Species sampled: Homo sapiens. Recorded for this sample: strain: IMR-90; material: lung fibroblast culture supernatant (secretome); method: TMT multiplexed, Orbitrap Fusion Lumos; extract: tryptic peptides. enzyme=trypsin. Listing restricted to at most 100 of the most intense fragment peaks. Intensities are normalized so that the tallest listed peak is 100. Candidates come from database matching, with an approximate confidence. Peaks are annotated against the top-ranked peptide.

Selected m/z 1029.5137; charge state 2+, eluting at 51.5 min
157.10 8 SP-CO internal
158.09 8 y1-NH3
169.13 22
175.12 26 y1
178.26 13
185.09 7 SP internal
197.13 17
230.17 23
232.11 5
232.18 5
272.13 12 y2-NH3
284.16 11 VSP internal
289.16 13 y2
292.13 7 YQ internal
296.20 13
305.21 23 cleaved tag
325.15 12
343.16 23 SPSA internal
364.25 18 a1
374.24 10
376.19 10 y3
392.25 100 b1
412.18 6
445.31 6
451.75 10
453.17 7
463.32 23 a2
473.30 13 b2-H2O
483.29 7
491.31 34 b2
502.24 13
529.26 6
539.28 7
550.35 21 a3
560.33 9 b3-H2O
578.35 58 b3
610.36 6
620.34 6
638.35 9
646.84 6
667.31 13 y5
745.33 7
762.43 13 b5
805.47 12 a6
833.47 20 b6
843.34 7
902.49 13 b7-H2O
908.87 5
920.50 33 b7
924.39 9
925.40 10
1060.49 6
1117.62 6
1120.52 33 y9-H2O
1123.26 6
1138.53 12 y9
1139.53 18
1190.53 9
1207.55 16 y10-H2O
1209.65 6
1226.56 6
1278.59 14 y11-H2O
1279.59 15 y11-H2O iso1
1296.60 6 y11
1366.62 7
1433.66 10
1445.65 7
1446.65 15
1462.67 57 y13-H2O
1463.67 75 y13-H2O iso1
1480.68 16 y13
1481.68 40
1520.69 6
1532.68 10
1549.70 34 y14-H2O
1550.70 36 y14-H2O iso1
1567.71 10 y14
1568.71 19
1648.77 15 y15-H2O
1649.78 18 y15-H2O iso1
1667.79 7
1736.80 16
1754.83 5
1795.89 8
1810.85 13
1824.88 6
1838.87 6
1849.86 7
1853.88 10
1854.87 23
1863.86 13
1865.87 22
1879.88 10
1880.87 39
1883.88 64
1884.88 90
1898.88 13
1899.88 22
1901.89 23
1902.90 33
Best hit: [TMTpro]-SVSPSASP[Oxidation]VVC[Carbamidomethyl]YQSNR
Chance of being right: 65%
Observed mass: 2057.013 Da